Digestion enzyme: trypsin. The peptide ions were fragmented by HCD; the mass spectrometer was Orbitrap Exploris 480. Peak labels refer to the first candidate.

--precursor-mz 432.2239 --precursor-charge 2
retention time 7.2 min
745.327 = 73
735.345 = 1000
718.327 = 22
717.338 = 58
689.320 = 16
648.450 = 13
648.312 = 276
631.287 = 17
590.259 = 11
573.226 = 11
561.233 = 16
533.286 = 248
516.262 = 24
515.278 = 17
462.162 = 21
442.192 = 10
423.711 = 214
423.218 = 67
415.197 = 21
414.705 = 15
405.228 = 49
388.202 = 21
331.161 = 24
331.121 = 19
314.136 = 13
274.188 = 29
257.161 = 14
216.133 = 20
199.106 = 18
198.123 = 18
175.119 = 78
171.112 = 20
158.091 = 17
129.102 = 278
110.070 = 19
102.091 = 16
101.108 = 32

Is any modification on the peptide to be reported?
No, nothing to report.

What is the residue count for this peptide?
7 residues.

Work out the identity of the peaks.
y1 = 175.12, y2 = 274.19, y3 = 405.23, y4 = 533.29, y5 = 648.31, y6 = 735.35, b2 = 216.13, b3 = 331.16, b5 = 590.26, y1-NH3 = 158.09, y2-NH3 = 257.16, y3-NH3 = 388.20, y4-H2O = 515.28, y4-NH3 = 516.26, y5-NH3 = 631.29, y6-H2O = 717.34, b2-H2O = 198.12, b2-NH3 = 199.11, b3-NH3 = 314.14, b4-NH3 = 442.19, a1 = 101.11, parent-H2O(2+) = 423.22, parent-NH3(2+) = 423.71, int. SDQM = 462.16

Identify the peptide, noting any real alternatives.
KSDQMVR (99%)

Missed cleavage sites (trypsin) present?
missed=1; after K1.

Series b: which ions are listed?
b2, b3 and b5.

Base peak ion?
m/z 735.345 = y6; the last 6 residues (SDQMVR), charge 1+.

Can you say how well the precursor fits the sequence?
The calculated m/z is 432.2238, so the error is +0.2 ppm.